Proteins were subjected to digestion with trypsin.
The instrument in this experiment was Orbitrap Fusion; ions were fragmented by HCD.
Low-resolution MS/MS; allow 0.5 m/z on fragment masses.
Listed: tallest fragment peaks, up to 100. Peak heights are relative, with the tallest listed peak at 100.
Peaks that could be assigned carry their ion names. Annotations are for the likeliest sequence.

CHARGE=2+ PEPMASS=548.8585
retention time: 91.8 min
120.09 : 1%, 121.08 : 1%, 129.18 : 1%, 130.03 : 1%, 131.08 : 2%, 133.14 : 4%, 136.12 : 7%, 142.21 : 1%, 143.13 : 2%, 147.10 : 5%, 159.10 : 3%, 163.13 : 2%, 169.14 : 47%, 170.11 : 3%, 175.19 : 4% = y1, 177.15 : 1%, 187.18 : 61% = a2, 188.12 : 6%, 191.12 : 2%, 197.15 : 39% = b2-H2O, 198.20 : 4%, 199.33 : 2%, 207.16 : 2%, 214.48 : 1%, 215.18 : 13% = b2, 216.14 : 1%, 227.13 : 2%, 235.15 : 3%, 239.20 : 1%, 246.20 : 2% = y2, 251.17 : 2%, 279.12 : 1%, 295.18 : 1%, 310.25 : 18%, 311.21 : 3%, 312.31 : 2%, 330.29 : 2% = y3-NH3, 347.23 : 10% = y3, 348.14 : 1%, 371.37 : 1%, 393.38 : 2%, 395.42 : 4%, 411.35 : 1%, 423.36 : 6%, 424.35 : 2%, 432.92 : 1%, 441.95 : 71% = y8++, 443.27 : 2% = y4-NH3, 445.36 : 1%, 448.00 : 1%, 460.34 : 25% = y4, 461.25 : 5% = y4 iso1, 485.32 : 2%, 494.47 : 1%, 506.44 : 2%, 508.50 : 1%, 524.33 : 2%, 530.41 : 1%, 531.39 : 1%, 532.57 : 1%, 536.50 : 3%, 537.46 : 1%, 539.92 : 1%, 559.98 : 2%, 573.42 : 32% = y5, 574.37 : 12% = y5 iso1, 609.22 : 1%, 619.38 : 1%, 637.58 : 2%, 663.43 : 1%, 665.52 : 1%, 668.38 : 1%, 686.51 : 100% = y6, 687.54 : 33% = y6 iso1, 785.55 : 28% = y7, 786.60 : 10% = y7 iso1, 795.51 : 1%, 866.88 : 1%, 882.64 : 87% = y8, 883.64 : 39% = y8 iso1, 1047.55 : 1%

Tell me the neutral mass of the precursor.
1095.702 Da. Working: subtract the proton mass 1.00728 from the m/z, then multiply by 2.

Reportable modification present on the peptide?
No modification to report.

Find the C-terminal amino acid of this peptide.
Arginine, i.e. R.

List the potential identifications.
TLPVLILTAR, probability 0.99

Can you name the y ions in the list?
y1, y2, y3, y4, y5, y6, y7 and y8.

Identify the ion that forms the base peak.
Identity of m/z 686.51: y6 - the last 6 residues (LILTAR), charge 1+.

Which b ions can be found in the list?
b2.